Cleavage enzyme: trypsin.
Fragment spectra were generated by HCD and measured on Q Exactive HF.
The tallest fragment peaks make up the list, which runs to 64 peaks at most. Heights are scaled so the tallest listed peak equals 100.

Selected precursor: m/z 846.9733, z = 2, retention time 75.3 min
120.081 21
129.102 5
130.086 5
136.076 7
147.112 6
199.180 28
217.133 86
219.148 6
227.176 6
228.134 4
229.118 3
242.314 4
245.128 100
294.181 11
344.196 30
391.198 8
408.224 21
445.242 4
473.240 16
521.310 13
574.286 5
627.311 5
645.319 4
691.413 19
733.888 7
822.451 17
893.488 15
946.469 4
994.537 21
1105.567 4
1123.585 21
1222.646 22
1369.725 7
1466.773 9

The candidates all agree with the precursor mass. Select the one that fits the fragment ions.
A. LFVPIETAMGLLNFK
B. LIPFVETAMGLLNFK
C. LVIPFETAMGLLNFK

Option B: LIPFVETAMGLLNFK. The b and y ions that match come to 9 for A, 14 for B and 9 for C.

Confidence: confident, 99%
Fragment annotation: immonium F (120.081) | y1-H2O+ (129.102) | y1-NH3+ (130.086) | y1+ (147.112) | a2+ (199.180) | int PF-CO (217.133) | b2+ (227.176) | int LN (228.134) | int VE (229.118) | int PF (245.128) | y2+ (294.181) | int PFV (344.196) | y3-NH3+ (391.198) | y3+ (408.224) | int PFVE (473.240) | y4+ (521.310) | int PFVET (574.286) | int PFVETA (645.319) | y6+ (691.413) | y13++ (733.888) | y7+ (822.451) | y8+ (893.488) | y9+ (994.537) | y10-H2O+ (1105.567) | y10+ (1123.585) | y11+ (1222.646) | y12+ (1369.725) | y13+ (1466.773)